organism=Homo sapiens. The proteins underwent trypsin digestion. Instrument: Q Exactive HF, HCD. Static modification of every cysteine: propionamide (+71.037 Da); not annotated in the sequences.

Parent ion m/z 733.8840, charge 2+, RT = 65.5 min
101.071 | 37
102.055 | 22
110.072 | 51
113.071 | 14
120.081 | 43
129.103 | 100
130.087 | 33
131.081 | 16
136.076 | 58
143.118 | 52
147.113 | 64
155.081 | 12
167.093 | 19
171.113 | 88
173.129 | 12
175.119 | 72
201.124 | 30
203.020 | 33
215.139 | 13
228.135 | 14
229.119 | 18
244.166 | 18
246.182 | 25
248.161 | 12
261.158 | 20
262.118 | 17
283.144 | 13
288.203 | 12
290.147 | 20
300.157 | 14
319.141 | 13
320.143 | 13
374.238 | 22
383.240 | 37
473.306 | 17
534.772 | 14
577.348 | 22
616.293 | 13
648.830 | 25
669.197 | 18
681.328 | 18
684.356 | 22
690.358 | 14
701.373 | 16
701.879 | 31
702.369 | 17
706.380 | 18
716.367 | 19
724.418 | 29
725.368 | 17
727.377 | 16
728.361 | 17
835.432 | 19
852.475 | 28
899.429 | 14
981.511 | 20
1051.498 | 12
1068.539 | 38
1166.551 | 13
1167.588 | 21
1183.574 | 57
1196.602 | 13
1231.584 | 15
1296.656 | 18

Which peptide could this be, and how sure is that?
VALDSEQNNIHVK
Confidence: 99%

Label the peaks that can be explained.
immonium Q 101.071
immonium E 102.055
immonium H 110.072
y1-H2O 129.103
y1-NH3 130.087
a2 143.118
y1 147.113
b2 171.113
int LD-CO 201.124
int NI 228.135
int LD 229.119
y2 246.182
int ALD 300.157
y3 383.240
y9++ 534.772
y11++ 648.830
y12++ 684.356
y6 724.418
parent-NH3++ 725.368
y7-NH3 835.432
y7 852.475
y8 981.511
y9 1068.539
y10-NH3 1166.551
y10 1183.574
y11 1296.656

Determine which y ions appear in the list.
y1, y2, y3, y6, y7, y8, y9, y10, y11 and y12.

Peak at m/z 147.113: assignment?
m/z: 147.113 | Ion: y1 | Description: the last residue (K), charge 1+

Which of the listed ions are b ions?
b2.

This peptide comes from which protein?
Transcription elongation factor SPT5 (SUPT5H, O00267), residues 585 to 597.